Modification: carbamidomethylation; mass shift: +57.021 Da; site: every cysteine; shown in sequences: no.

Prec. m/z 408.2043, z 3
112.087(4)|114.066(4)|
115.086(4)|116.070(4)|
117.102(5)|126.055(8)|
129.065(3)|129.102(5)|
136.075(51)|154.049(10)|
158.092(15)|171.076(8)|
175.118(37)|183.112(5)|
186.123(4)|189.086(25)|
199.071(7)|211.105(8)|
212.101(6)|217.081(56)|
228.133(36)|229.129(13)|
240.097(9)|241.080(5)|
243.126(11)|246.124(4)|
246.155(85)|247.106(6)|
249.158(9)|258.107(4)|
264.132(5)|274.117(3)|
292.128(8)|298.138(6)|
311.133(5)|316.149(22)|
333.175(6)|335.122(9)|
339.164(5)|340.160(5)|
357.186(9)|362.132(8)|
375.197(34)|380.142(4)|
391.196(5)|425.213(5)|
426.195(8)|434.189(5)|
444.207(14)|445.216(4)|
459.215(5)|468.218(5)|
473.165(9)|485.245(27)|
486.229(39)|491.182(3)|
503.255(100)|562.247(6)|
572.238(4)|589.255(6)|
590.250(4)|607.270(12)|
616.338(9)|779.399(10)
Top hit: SEVQYIQEAR (99%)
Molecular formula: C52H83N15O19 | Precursor error: -6.4 ppm | Protein match: Tuftelin (TUFT1, Q9NNX1) | Location: 101-110 | Taxon: Homo sapiens | Observed mass: 1221.591 Da | Order not shown by the fragments: S1-E2
Fragment ions:
ion	m/z
Imm-R-NH3	112.087
Imm-Y	136.075
y1-NH3+	158.092
y1+	175.118
a2+	189.086
b2-H2O+	199.071
b2+	217.081
internal-VQ	228.133
y2-NH3+	229.129
internal-QE-H2O	240.097
y4-H2O++	243.126
y2+	246.155
internal-QE	258.107
internal-QY-CO	264.132
internal-QY	292.128
b3-H2O+	298.138
b3+	316.149
y3-H2O+	357.186
y3+	375.197
internal-VQY	391.196
b4-H2O+	426.195
b4+	444.207
y4-H2O+	485.245
y4-NH3+	486.229
y4+	503.255
b5-H2O+	589.255
b5+	607.270
y5+	616.338
y6+	779.399

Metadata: The biological source of the sample is Homo sapiens. Enzyme used for proteolysis: trypsin. Fragmentation was done with HCD.